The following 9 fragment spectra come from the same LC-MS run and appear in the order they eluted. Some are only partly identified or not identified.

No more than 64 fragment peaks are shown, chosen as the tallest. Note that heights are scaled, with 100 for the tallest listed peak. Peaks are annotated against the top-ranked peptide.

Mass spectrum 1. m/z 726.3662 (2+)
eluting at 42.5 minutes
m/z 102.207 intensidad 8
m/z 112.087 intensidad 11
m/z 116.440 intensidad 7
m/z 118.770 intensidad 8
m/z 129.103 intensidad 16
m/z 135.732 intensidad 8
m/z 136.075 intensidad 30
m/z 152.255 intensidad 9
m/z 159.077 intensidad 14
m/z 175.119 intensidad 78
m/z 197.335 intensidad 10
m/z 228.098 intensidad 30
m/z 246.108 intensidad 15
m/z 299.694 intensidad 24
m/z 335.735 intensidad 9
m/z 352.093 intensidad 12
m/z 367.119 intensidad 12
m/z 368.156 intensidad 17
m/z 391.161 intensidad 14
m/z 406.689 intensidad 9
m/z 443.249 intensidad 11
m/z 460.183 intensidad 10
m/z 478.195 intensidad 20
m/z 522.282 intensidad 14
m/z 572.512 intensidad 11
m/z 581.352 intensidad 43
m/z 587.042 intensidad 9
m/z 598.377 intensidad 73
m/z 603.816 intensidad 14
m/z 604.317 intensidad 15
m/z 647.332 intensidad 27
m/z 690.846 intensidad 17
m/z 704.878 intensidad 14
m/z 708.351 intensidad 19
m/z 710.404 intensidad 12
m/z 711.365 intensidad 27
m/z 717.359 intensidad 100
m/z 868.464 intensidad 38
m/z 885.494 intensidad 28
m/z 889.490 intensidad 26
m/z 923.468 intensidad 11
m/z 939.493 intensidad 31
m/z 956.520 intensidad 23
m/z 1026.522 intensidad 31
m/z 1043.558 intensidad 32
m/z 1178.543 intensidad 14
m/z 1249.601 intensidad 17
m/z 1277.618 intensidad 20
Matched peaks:
175.119 y1
598.377 y5
885.494 y8
443.249 y8++
956.520 y9
1043.558 y10
522.282 y10++
603.816 y11++
647.332 y12++
690.846 y13++
159.077 b2
246.108 b3
1178.543 b12
1277.618 b13
581.352 y5-NH3
868.464 y8-NH3
939.493 y9-NH3
1026.522 y10-NH3
228.098 b3-H2O
391.161 b4-H2O
478.195 b5-H2O
717.359 precursor-H2O++
112.087 imm R-NH3
136.075 imm Y
604.317 y11++ 13C
Sequence: ASSYSASAEPARVR, 99%
Modified residues: none
Taxon: Homo sapiens
Observed mass: 1450.718 Da
Specificity: one end was not made by the enzyme
Residues the ladder does not order: S7-E9, P10-R12

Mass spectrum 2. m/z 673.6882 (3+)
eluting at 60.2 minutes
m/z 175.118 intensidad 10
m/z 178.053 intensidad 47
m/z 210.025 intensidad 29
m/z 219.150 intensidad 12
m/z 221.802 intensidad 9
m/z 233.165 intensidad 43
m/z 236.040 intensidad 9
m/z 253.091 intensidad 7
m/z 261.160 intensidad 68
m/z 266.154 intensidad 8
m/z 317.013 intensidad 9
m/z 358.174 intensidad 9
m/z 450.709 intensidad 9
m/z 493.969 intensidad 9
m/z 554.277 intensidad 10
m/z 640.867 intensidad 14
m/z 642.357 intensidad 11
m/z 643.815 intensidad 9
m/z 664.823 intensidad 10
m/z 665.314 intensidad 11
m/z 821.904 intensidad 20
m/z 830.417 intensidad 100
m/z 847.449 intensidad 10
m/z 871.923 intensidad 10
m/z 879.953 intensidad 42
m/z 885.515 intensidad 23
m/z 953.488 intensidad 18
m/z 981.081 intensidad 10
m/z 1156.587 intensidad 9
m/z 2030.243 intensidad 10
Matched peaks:
554.277 y10++
830.417 y15++
879.953 y16++
953.488 y17++
261.160 b2
821.904 y15-NH3++
233.165 a2
Sequence: IFVPARNNMQSGVN[Deamidated]NTKK, 20%; IFVPARNNMQSGVNN[Deamidated]TKK, 20%; IFVPARN[Deamidated]NMQSGVNNTKK, 5%; IFVPARNNMQ[Deamidated]SGVNNTKK, 5%; another sequence or form, 50%
The peaks do not settle the modification site.
Observed mass: 2018.043 Da

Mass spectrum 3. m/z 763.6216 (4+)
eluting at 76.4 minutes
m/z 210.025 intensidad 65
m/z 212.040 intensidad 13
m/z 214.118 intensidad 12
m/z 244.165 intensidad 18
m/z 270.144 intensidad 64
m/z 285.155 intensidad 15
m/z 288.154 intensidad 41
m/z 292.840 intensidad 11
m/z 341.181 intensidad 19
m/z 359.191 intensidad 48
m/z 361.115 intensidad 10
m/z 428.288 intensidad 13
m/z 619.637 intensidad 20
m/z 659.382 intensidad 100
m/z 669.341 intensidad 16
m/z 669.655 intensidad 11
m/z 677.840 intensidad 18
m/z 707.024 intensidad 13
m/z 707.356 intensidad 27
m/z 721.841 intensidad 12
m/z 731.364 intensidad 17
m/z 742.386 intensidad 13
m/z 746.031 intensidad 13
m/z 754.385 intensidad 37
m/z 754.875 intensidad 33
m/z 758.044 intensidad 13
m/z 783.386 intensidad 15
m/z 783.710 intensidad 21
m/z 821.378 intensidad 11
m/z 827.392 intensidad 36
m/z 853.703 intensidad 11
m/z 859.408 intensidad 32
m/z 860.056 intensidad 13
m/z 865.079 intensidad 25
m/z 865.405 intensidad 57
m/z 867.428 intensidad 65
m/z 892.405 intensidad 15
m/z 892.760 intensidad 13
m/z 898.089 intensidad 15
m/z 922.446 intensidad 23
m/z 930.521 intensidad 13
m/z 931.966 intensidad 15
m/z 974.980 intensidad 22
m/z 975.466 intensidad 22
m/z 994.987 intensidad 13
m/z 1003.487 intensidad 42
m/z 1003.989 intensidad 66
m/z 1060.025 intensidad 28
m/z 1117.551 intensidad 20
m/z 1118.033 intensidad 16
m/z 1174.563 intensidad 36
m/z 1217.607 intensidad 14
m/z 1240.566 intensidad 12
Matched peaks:
659.382 y6
867.428 y15++
974.980 y17++
1003.487 y18++
1060.025 y19++
707.024 y19+++
1117.551 y20++
1174.563 y21++
783.386 y21+++
865.079 y23+++
898.089 y24+++
288.154 b3
359.191 b4
922.446 y16-H2O++
994.987 y18-NH3++
270.144 b3-H2O
341.181 b4-H2O
214.118 int. VN
285.155 int. AVN
361.115 int. MND
707.356 y19+++ 13C
1003.989 y18++ 13C
Sequence: STVAVNMNDLGSQPHEDREPVDPTTKGR as its M+1 isotope, 90%
Modified residues: none
Taxon: Homo sapiens
Observed mass: 3050.457 Da (M+1 peak)
Residues the ladder does not order: S1-V3, N6-M7, S12-Q13, P14-D22, P23-R28

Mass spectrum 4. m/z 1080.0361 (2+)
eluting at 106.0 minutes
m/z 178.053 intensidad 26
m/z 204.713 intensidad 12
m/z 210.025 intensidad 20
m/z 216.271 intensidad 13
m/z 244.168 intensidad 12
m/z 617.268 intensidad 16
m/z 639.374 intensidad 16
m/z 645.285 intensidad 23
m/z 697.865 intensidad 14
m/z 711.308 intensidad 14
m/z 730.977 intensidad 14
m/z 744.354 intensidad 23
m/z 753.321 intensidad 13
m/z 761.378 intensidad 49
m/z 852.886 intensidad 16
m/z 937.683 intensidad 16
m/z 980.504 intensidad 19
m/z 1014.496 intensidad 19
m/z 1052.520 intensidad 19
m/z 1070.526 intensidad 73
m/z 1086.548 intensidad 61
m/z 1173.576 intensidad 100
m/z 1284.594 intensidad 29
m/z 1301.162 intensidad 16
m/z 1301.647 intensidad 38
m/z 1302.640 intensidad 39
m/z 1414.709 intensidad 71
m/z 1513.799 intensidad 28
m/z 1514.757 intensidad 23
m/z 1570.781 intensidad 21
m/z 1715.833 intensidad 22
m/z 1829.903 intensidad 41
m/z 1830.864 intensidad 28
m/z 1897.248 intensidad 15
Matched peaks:
761.378 y7
1086.548 y10
1173.576 y11
1301.647 y12
1414.709 y13
1513.799 y14
1715.833 y16
1829.903 y17
645.285 b6
744.354 b7
1284.594 y12-NH3
1070.526 precursor-H2O++
1302.640 y12 13C
Sequence: EAKNSDVLQSPLDSAARDEL as its M+1 isotope, 90%
Modified residues: none
Taxon: Homo sapiens
Observed mass: 2158.058 Da (M+1 peak)
Residues the ladder does not order: E1-K3, S5-D6, P11-D13, S14-L20

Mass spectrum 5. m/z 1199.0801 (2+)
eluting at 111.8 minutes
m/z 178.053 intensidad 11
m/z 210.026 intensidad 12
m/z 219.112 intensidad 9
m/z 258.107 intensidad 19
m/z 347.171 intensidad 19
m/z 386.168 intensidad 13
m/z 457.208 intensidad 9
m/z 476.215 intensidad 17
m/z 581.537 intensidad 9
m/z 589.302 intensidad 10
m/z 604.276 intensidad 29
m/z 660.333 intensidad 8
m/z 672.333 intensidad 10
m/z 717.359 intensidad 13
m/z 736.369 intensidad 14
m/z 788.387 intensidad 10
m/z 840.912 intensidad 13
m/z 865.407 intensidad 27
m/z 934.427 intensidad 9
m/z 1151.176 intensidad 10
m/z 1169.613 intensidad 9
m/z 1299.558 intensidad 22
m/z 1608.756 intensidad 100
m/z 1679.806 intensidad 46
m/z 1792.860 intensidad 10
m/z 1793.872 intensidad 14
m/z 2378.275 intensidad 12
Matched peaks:
736.369 y6
865.407 y7
1299.558 y11
1608.756 y14
1679.806 y15
1792.860 y16
219.112 b2
347.171 b3
476.215 b4
604.276 b5
717.359 b6
788.387 b7
258.107 int. QE
386.168 int. QEQ
1793.872 y16 13C
Sequence: FAQEQIAPLVSTMDENSKMEK as its M+1 isotope, 90%
Modified residues: none
Taxon: Homo sapiens
Observed mass: 2396.146 Da (M+1 peak)
Residues the ladder does not order: F1-A2, P8-V10, S11-D14, N16-K21

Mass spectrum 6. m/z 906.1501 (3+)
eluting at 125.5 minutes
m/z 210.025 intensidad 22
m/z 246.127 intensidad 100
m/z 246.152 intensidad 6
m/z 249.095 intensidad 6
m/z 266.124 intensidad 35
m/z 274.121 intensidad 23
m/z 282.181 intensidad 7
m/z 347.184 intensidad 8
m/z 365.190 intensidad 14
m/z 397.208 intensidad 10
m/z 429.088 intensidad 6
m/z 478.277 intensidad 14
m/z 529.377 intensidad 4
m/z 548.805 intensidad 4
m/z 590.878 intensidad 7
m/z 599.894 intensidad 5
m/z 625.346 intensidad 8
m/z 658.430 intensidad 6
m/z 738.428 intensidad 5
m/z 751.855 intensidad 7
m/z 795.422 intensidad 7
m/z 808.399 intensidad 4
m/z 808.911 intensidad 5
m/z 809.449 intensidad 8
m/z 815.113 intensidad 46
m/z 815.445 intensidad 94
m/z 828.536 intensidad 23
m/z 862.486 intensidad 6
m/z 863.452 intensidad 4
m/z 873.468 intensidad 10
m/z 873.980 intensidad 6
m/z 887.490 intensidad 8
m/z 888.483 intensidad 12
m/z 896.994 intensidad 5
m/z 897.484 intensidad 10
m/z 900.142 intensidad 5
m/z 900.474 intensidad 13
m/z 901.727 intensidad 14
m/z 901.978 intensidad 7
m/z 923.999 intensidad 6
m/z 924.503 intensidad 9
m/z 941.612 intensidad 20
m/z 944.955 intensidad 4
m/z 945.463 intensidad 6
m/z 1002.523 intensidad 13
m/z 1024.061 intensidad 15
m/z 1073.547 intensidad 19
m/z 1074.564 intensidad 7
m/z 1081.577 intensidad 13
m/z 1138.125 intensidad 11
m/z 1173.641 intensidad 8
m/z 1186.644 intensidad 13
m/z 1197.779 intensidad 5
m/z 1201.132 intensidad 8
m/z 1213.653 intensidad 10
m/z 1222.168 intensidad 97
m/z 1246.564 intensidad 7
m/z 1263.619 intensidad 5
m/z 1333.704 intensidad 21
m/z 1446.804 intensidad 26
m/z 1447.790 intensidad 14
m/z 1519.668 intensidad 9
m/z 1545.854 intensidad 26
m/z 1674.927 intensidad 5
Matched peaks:
529.377 y4
658.430 y5
828.536 y7
941.612 y8
1197.779 y10
873.468 y15++
923.999 y16++
1024.061 y18++
1081.577 y19++
1138.125 y20++
1173.641 y21++
1222.168 y22++
815.113 y22+++
274.121 b2
1519.668 b14
944.955 b17++
590.878 y10-NH3++
1446.804 y12-NH3
1213.653 y22-NH3++
246.127 a2
900.142 precursor-H2O+++
900.474 precursor-NH3+++
282.181 int. IPA
397.208 int. PALD
815.445 y22+++ 13C
924.503 y16++ 13C
945.463 b17++ 13C
Sequence: C[Carbamidomethyl]IPALDSLTPANEDQKIGIEIIKR with a sodium ion in place of a proton (+21.982 Da) (unlocalised), 90%
Taxon: Homo sapiens
Observed mass: 2715.428 Da

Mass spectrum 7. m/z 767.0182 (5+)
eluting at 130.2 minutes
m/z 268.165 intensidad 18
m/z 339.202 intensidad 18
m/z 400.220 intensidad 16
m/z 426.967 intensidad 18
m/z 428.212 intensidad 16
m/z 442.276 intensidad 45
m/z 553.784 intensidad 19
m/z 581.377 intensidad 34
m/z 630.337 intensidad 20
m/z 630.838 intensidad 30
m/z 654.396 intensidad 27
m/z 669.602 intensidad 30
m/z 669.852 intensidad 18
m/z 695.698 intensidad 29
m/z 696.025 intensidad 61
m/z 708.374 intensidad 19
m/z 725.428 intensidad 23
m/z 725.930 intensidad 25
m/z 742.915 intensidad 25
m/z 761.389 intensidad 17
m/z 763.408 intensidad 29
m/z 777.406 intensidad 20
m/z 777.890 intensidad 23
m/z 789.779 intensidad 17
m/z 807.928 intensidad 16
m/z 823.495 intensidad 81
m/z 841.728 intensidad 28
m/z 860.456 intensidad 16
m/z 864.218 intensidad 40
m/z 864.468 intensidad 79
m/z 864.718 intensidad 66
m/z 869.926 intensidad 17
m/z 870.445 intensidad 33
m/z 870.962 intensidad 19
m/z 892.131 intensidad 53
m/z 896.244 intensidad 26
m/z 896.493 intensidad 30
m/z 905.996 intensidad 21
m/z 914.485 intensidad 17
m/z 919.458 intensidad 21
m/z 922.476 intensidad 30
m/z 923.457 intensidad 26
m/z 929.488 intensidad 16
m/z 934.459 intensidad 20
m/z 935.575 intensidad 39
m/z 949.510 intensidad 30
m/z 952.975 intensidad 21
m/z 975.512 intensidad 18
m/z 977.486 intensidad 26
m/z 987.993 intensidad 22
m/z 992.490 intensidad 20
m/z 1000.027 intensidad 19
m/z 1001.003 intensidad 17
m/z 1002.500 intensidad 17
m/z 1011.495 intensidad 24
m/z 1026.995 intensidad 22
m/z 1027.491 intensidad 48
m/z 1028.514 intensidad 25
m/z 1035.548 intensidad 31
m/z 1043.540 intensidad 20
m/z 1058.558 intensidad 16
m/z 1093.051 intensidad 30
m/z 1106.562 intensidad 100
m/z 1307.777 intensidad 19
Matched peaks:
581.377 y5
935.575 y9
1307.777 y12
654.396 y12++
725.428 y14++
823.495 y16++
869.926 b15++
1011.495 b18++
1093.051 b19++
761.389 b20+++
952.975 b17-H2O++
1002.500 b18-H2O++
763.408 precursor-NH3^5
268.165 int. PVA
339.202 int. PVAA
725.930 y14++ 13C
Sequence: ALPPRTEKMAVDQDWPSVYPVAAPFKPSAVPLPVR as its M+1 isotope, 50%; another sequence or form, 50%
Observed mass: 3830.055 Da (M+1 peak)

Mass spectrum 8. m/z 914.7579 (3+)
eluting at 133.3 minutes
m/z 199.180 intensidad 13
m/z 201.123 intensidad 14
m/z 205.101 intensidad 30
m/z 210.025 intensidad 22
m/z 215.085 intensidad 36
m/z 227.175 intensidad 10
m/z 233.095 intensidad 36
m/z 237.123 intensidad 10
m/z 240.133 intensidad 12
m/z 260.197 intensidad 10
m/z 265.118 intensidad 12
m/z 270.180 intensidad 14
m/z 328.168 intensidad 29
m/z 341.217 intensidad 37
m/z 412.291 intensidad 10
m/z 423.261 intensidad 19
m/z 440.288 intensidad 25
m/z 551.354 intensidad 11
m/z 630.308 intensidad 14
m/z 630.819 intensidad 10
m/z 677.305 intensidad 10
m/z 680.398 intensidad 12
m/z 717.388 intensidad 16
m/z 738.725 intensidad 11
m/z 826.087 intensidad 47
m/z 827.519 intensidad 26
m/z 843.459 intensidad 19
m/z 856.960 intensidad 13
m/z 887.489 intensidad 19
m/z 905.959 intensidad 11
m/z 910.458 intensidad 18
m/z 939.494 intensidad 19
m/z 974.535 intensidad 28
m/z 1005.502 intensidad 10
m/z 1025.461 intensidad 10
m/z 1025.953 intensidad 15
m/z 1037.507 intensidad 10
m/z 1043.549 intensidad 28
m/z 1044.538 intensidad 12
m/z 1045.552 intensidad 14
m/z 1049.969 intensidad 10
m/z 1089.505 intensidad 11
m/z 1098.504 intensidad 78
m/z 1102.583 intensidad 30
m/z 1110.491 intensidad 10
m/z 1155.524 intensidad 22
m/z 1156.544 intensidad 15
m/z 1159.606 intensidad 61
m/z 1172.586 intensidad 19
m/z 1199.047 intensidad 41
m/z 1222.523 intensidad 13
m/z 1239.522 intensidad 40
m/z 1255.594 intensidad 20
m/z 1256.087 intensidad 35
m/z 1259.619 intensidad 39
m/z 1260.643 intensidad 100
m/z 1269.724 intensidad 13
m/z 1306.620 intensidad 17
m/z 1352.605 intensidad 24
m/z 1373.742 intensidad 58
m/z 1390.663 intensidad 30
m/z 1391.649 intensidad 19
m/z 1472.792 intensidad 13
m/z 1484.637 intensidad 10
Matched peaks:
260.197 y2
423.261 y3
551.354 y4
680.398 y5
843.459 y6
1043.549 y8
1172.586 y9
1259.619 y10
630.308 y10++
1390.663 y11
1049.969 y17++
1098.504 y18++
1155.524 y19++
1199.047 y20++
1255.594 y21++
233.095 b2
1110.491 b10
1239.522 b11
1352.605 b12
1089.505 y18-H2O++
215.085 b2-H2O
328.168 b3-H2O
205.101 a2
201.123 int. LS
237.123 int. E[Cation:Na]L-CO
265.118 int. E[Cation:Na]L
1256.087 y21++ 13C
Sequence: MTLSNPSELDELMSEEAYEKYIK, carrying a sodium ion in place of a proton (+21.982 Da) at an undetermined site, 90%
Taxon: Homo sapiens
Observed mass: 2741.252 Da

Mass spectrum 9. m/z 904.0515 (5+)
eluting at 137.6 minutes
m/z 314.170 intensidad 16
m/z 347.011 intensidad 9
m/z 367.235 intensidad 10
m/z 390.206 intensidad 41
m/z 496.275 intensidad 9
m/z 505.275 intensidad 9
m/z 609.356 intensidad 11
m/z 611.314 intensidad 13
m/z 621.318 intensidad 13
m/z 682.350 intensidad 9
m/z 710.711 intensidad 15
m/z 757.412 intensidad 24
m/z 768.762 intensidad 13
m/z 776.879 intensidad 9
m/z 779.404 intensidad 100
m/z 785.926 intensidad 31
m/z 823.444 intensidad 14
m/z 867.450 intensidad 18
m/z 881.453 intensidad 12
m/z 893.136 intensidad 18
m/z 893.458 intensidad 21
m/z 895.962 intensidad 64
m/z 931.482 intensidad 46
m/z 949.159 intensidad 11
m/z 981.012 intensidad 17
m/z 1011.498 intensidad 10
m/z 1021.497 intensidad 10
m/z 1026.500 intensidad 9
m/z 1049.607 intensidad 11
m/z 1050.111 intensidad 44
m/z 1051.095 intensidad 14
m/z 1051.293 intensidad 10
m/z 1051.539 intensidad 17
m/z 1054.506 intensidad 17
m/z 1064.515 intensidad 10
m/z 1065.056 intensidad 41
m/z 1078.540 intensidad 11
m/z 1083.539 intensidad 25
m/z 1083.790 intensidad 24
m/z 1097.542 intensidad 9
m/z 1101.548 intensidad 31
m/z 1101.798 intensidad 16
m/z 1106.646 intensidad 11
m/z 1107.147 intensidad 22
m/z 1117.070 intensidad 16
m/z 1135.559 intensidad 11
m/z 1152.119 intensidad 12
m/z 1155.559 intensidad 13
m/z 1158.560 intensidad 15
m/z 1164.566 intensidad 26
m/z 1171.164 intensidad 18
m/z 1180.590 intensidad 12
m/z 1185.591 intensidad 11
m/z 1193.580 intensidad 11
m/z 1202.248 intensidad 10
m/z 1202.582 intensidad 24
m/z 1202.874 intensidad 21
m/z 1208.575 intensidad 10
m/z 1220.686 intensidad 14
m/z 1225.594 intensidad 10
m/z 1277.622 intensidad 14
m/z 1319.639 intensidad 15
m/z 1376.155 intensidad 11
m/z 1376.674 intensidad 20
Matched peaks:
611.314 y5
682.350 y6
779.404 y7
390.206 y7++
1225.594 y11
1277.622 y34+++
621.318 b10++
1135.559 b29+++
1164.566 b30+++
1208.575 y11-NH3
Sequence: VQHYRELLDSLPMDAYTHGC[Carbamidomethyl]ILHPELTVDSMIPAYATTR as its M+2 isotope, 60%; another sequence or form, 40%
Observed mass: 4515.221 Da (M+2 peak)

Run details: The study's record names Homo sapiens and Mus musculus. Protein cleavage by trypsin. Measurements were performed with Q Exactive as the instrument.